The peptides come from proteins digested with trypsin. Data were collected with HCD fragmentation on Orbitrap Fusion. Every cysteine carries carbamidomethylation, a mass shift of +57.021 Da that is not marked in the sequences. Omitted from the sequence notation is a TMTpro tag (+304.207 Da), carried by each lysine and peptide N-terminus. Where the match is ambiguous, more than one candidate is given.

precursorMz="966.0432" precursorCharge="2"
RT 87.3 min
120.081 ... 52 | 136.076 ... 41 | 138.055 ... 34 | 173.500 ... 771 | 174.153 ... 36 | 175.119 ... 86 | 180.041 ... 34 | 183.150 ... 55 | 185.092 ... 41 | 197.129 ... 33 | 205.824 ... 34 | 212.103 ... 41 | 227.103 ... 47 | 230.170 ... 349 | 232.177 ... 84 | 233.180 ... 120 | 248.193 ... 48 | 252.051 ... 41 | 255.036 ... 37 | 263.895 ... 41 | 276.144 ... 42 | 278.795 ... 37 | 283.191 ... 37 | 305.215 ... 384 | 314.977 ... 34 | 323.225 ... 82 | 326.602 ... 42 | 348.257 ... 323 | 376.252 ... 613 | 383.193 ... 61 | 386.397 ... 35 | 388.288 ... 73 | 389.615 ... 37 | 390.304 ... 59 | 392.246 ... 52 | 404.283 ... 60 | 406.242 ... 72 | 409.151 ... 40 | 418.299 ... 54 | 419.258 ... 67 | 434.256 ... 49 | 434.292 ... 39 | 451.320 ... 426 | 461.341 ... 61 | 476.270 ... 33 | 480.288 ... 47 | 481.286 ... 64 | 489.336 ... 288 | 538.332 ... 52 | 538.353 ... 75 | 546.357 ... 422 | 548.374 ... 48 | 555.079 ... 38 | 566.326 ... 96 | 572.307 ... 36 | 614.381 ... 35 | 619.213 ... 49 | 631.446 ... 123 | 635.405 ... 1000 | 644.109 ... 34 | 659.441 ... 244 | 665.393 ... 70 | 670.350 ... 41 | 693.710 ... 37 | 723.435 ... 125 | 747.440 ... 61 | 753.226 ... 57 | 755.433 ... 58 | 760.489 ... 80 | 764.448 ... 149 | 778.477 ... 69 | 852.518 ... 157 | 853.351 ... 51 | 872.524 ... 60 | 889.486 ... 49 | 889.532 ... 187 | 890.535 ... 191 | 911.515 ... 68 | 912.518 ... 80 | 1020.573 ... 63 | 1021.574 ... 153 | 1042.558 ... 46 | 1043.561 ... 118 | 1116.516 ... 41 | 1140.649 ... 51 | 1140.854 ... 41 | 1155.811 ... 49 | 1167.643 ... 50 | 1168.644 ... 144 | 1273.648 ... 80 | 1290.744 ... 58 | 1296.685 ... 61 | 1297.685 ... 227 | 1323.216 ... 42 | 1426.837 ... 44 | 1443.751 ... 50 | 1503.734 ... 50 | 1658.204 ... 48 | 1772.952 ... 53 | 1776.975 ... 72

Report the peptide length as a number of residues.
Residue count: 12.

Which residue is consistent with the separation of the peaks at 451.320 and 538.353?
A gap of 87.033 fits serine (S), residue mass 87.032.

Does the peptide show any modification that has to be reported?
Negative.

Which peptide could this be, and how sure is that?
{"ALGITEMFEPSK": 0.99}

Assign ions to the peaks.
451.32 (y1); 538.35 (y2); 635.41 (y3); 764.45 (y4); 911.52 (y5); 1042.56 (y6); 376.25 (b1); 489.34 (b2); 546.36 (b3); 659.44 (b4); 760.49 (b5); 889.53 (b6); 1020.57 (b7); 1167.64 (b8); 1296.69 (b9); 434.29 (y1-NH3); 348.26 (a1); 461.34 (a2); 631.45 (a4); 185.09 (internal-PS); 227.10 (internal-EP); 120.08 (Imm-F); 305.22 (whole tag); 890.54 (b6 isotope)

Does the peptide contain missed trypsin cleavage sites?
None.

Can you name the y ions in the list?
y1, y2, y3, y4, y5 and y6.

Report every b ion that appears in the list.
b1, b2, b3, b4, b5, b6, b7, b8 and b9.

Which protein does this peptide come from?
Glia-derived nexin (Serpine2, P07092), residues 310 to 321.